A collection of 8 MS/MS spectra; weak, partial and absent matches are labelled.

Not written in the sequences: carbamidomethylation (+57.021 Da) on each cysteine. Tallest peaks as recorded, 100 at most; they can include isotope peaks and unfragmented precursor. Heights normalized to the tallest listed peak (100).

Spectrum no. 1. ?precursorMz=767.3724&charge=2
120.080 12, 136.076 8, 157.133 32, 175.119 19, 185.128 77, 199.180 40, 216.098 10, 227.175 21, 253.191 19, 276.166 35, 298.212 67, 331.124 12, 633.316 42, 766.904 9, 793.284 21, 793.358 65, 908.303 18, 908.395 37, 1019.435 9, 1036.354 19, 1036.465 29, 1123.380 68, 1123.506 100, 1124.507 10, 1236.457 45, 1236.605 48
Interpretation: LAILSQDCPMETR
Confidence in the match: 90%
Chemical formula: C63H108N18O22S2
Monoisotopic mass: 1532.7327 Da
Peak assignments: 157.13 (a2), 175.12 (y1), 185.13 (b2), 276.17 (y2), 298.21 (b3), 331.12 (int(SQD))

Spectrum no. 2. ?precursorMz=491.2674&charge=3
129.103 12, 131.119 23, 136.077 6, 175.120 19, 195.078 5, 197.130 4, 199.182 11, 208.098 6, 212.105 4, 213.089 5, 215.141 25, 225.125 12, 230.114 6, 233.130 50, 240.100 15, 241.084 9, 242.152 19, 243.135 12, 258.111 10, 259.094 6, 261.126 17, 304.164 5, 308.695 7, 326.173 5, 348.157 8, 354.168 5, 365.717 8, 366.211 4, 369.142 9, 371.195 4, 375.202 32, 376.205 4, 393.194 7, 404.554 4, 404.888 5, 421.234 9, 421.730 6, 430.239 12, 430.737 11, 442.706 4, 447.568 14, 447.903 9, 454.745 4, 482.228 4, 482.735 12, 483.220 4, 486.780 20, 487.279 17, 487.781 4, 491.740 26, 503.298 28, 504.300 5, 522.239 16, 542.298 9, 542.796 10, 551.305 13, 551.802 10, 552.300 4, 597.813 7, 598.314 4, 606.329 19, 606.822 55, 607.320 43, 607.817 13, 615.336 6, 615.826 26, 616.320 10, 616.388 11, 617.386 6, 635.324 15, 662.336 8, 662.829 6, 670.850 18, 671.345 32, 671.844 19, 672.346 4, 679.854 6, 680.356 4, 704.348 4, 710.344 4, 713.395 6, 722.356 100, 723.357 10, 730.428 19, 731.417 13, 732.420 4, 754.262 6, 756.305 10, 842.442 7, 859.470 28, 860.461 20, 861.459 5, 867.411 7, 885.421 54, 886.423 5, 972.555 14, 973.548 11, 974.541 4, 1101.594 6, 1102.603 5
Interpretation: LQQ[Deamidated]EIENLKAER
Confidence in the match: 90%
Not ruled out: LQ[Deamidated]QEIENLKAER (5%)
Chemical formula: C62H106N18O23
Monoisotopic mass: 1470.7678 Da
Peak assignments under the best match: 175.12 (y1), 215.14 (int(EI-CO)), 225.13 (b2-NH3), 230.11 (int(QQ[Deamidated]-CO)), 241.08 (int(Q[Deamidated]E-H2O)), 242.15 (b2), 243.14 (int(EI)), 258.11 (int(QQ[Deamidated])), 259.09 (int(Q[Deamidated]E)), 304.16 (y2), 308.70 (y5++), 354.17 (b3-NH3), 365.72 (y6++), 371.20 (b3), 375.20 (y3), 376.21 (y3 M+1), 421.23 (y7-H2O++), 421.73 (y7-NH3++), 430.24 (y7++), 430.74 (y7++ M+1), 482.23 (b4-H2O), 486.78 (y8++), 487.28 (y8++ M+1), 487.78 (y8++ M+2), 503.30 (y4), 504.30 (y4 M+1), 542.30 (y9-H2O++), 542.80 (y9-H2O++ M+1), 551.31 (y9++), 551.80 (y9++ M+1), 552.30 (y9++ M+2), 606.82 (y10-H2O++), 607.32 (y10-H2O++ M+1), 607.82 (y10-H2O++ M+2), 615.83 (y10++), 616.39 (y5), 617.39 (y5 M+1), 670.85 (y11-H2O++), 671.35 (y11-NH3++), 671.84 (y11-NH3++ M+1), 672.35 (y11-NH3++ M+2), 679.85 (y11++), 680.36 (y11++ M+1), 713.40 (y6-NH3), 730.43 (y6), 842.44 (y7-NH3), 859.47 (y7), 972.56 (y8), 1101.59 (y9), 1102.60 (y9 M+1)

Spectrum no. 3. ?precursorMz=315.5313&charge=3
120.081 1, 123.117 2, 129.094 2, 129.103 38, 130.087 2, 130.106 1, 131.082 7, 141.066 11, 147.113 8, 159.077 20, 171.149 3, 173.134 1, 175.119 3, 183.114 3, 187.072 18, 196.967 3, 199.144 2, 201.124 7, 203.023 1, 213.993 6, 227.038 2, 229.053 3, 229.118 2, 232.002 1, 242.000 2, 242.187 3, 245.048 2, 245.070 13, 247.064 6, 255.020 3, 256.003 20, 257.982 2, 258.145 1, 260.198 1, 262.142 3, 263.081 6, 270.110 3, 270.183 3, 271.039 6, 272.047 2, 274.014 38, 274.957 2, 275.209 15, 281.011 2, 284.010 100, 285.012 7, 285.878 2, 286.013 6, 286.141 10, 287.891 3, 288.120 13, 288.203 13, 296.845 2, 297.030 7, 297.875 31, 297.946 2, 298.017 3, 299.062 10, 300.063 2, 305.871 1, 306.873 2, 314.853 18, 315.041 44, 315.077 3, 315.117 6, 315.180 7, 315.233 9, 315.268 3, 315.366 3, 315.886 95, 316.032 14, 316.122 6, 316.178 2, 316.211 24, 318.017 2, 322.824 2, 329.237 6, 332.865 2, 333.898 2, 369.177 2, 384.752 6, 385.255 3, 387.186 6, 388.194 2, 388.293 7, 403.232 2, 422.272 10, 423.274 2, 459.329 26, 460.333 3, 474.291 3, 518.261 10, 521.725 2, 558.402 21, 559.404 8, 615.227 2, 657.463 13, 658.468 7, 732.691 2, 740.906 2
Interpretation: TGEVVAIKK
Confidence in the match: 70%
Not ruled out: TGEVVALKK (30%)
Peak assignments under the best match: 129.10 (y1-H2O), 130.09 (y1-NH3), 130.11 (y1-H2O M+1), 131.08 (a2), 141.07 (b2-H2O), 147.11 (y1), 159.08 (b2), 270.11 (b3-H2O), 270.18 (int(VVA)), 275.21 (y2), 286.14 (int(GEV)), 288.12 (b3), 329.24 (y6++), 369.18 (b4-H2O), 384.75 (y7-H2O++), 385.26 (y7-H2O++ M+1), 387.19 (b4), 388.29 (y3), 422.27 (y8++), 459.33 (y4), 460.33 (y4 M+1), 558.40 (y5), 559.40 (y5 M+1), 657.46 (y6), 658.47 (y6 M+1)

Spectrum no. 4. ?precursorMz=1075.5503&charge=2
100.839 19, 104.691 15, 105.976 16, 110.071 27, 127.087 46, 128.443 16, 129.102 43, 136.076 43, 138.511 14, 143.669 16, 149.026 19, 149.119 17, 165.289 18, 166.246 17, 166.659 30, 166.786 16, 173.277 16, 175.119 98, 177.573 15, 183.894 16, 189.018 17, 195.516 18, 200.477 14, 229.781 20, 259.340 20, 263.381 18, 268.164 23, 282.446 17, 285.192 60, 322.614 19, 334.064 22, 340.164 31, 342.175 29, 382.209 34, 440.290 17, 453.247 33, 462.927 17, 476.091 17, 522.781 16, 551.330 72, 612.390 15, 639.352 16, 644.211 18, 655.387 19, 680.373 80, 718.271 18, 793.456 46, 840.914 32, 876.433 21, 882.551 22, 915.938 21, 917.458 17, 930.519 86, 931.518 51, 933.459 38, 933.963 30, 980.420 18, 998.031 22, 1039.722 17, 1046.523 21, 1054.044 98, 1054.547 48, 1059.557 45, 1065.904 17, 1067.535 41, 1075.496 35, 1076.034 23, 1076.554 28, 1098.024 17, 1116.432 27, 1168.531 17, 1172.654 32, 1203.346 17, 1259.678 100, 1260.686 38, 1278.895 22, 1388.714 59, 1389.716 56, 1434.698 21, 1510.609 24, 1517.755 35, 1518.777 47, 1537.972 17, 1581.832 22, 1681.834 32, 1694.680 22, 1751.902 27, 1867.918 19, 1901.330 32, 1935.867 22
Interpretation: [Carbamyl]-LKNAYEESLEHLETFKR
Confidence in the match: 98%
Chemical formula: C95H148N26O31
Monoisotopic mass: 2149.0804 Da
Peak assignments: 110.07 (immonium H), 129.10 (a1), 136.08 (immonium Y), 175.12 (y1), 268.16 (b2-NH3), 285.19 (b2), 382.21 (b3-NH3), 453.25 (b4-NH3), 551.33 (y4), 680.37 (y5), 793.46 (y6), 840.91 (y13++), 876.43 (y14++), 915.94 (b15-NH3++), 930.52 (y7), 931.52 (y7 M+1), 933.46 (y15++), 933.96 (y15++ M+1), 1059.56 (y8), 1259.68 (y10), 1260.69 (y10 M+1), 1388.71 (y11), 1389.72 (y11 M+1), 1517.76 (y12)

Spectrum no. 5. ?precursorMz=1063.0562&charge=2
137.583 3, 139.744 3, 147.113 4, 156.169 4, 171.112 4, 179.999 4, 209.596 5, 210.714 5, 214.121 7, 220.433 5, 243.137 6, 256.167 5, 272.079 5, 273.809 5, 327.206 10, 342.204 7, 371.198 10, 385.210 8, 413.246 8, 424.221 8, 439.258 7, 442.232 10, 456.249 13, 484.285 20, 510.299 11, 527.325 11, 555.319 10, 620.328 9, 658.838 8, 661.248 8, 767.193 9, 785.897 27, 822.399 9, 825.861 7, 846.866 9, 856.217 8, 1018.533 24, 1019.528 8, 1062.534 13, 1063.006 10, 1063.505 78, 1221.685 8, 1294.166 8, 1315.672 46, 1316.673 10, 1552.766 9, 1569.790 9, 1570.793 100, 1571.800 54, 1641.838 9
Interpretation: LEVAAAPGTPAQ[Deamidated]PVAMSLSADK
Confidence in the match: 90%
Chemical formula: C92H153N23O32S
Monoisotopic mass: 2124.0773 Da
Peak assignments: 147.11 (y1), 214.12 (int(AAA)), 243.14 (b2), 342.20 (b3), 371.20 (int(EVAA)), 413.25 (b4), 424.22 (int(PGTPA)), 484.29 (b5), 527.33 (a6), 555.32 (b6), 620.33 (y6), 785.90 (y16++), 822.40 (y8), 1018.53 (y10), 1019.53 (y10 M+1), 1315.67 (y13), 1316.67 (y13 M+1), 1552.77 (y16-H2O), 1570.79 (y16), 1571.80 (y16 M+1), 1641.84 (y17)

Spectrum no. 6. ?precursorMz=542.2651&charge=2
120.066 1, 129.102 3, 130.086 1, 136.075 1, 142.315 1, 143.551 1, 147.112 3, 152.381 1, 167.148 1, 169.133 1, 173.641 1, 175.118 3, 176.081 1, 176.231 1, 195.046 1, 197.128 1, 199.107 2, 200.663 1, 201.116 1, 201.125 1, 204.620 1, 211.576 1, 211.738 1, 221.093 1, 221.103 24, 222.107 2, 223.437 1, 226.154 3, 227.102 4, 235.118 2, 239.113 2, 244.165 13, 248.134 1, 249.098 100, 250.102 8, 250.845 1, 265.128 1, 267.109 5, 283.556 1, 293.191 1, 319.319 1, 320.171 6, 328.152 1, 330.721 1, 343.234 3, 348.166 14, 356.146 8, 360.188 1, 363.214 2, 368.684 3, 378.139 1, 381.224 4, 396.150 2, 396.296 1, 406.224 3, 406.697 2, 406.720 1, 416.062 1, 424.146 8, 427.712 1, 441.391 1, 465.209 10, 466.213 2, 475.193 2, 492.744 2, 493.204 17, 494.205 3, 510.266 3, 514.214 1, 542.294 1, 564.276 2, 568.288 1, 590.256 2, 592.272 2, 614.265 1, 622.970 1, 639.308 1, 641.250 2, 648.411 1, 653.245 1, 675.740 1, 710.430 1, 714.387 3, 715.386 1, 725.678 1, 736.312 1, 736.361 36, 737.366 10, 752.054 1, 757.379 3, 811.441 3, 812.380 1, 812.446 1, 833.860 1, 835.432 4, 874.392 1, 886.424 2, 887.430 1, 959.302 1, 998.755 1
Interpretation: [Gln->pyro-Glu]-QHVPEEHPK
Confidence in the match: 99%
Chemical formula: C48H70N14O15
Monoisotopic mass: 1082.5145 Da
Peak assignments: 129.10 (y1-H2O), 130.09 (y1-NH3), 147.11 (y1), 169.13 (int(VP-CO)), 197.13 (int(VP)), 199.11 (int(PE-CO)), 221.10 (a2), 222.11 (a2 M+1), 226.15 (y2-H2O), 227.10 (int(PE)), 235.12 (int(HP)), 239.11 (int(EH-CO)), 244.17 (y2), 249.10 (b2), 250.10 (b2 M+1), 267.11 (int(EH)), 320.17 (a3), 348.17 (b3), 356.15 (int(PEE)), 363.21 (y3-H2O), 368.68 (y6++), 378.14 (int(EEH-H2O)), 381.22 (y3), 396.15 (int(EEH)), 493.20 (int(PEEH)), 494.21 (int(PEEH) M+1), 510.27 (y4), 590.26 (int(PEEHP)), 639.31 (y5), 736.36 (y6), 737.37 (y6 M+1), 835.43 (y7)

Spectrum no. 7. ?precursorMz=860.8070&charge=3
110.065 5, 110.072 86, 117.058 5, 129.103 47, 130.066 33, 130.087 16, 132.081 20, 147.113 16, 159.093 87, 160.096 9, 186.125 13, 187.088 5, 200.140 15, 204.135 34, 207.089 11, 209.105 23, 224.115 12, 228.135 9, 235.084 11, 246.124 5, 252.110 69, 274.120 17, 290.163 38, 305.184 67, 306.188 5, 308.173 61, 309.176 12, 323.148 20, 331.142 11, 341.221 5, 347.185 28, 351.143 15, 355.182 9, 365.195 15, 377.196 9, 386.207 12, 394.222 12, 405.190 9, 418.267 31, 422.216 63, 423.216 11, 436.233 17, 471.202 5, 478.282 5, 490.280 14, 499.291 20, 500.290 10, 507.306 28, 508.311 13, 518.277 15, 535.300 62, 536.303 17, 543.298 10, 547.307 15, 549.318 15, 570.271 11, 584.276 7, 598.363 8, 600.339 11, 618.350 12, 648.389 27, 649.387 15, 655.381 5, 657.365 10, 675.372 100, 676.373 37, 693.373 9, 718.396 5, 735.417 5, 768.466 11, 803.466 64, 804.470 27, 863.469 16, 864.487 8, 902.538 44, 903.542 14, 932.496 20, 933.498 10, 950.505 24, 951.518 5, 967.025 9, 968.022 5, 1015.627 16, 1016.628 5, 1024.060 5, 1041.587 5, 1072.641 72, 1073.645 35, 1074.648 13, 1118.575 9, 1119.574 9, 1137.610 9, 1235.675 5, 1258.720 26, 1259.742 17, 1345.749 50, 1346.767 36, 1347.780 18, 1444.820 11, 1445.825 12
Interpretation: VAHNILSGASWVSWGLVKGAEITGK
Confidence in the match: 99%
Chemical formula: C118H186N32O33
Monoisotopic mass: 2579.3860 Da
Peak assignments: 110.07 (immonium H), 129.10 (y1-H2O), 130.09 (y1-NH3), 147.11 (y1), 159.09 (immonium W), 160.10 (immonium W M+1), 186.13 (y2-H2O), 200.14 (int(NI-CO)), 204.14 (y2), 209.11 (int(AH)), 224.12 (int(HN-CO)), 228.14 (int(NI)), 246.12 (int(SW-CO)), 252.11 (int(HN)), 274.12 (int(SW)), 290.16 (b3-H2O), 305.18 (y3), 306.19 (y3 M+1), 308.17 (b3), 309.18 (b3 M+1), 323.15 (int(AHN)), 331.14 (int(SWG)), 341.22 (int(NIL)), 365.20 (int(HNI)), 386.21 (int(KGAE)), 394.22 (a4), 405.19 (b4-NH3), 418.27 (y4), 422.22 (b4), 423.22 (b4 M+1), 436.23 (int(AHNI)), 478.28 (int(HNIL)), 507.31 (a5), 508.31 (a5 M+1), 518.28 (b5-NH3), 535.30 (b5), 536.30 (b5 M+1), 547.31 (y5), 600.34 (y6-H2O), 618.35 (y6), 648.39 (b6), 649.39 (b6 M+1), 657.37 (y7-H2O), 675.37 (y7), 676.37 (y7 M+1), 718.40 (b7-NH3), 735.42 (b7), 803.47 (y8), 804.47 (y8 M+1), 863.47 (b9), 902.54 (y9), 903.54 (y9 M+1), 932.50 (b10-H2O), 933.50 (b10-H2O M+1), 950.51 (b10), 967.03 (y19++), 1015.63 (y10), 1016.63 (y10 M+1), 1072.64 (y11), 1073.65 (y11 M+1), 1074.65 (y11 M+2), 1118.58 (b11-H2O), 1119.57 (b11-H2O M+1), 1235.68 (b12), 1258.72 (y12), 1345.75 (y13), 1444.82 (y14), 1445.83 (y14 M+1)

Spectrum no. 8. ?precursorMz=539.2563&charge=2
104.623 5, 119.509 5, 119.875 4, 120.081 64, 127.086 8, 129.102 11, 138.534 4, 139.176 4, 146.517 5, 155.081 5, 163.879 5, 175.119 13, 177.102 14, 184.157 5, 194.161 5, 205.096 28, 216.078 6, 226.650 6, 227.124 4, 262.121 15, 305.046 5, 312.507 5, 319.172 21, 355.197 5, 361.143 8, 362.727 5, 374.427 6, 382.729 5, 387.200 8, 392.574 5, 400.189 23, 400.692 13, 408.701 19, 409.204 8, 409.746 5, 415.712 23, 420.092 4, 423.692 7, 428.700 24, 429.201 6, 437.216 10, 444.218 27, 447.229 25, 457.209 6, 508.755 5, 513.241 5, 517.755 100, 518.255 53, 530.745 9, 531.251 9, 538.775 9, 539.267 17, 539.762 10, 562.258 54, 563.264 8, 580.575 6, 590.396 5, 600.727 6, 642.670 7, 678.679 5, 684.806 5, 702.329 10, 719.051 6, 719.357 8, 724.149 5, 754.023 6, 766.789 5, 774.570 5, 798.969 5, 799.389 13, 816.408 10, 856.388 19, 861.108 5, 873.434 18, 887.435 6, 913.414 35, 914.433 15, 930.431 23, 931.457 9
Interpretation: FGGPRDQ[Deamidated]GSR
Confidence in the match: 85%
Not ruled out: FGGPR[Deamidated]DQGSR (15%)
Chemical formula: C44H68N16O16
Monoisotopic mass: 1076.4999 Da
Peak assignments under the best match: 120.08 (immonium F), 127.09 (int(GP-CO)), 155.08 (int(GP)), 175.12 (y1), 177.10 (a2), 205.10 (b2), 262.12 (b3), 319.17 (y3), 400.19 (y7-NH3++), 400.69 (y7-NH3++ M+1), 408.70 (y7++), 409.20 (y7++ M+1), 428.70 (y8-NH3++), 429.20 (y8-NH3++ M+1), 437.22 (y8++), 457.21 (y9-NH3++), 530.75 (parent-NH3++), 531.25 (parent-NH3++ M+1), 702.33 (y6-NH3), 719.36 (y6), 816.41 (y7), 856.39 (y8-NH3), 873.43 (y8), 913.41 (y9-NH3), 930.43 (y9)

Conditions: Sample origin: Homo sapiens. Proteolysis: trypsin. Fragmentation mode: HCD.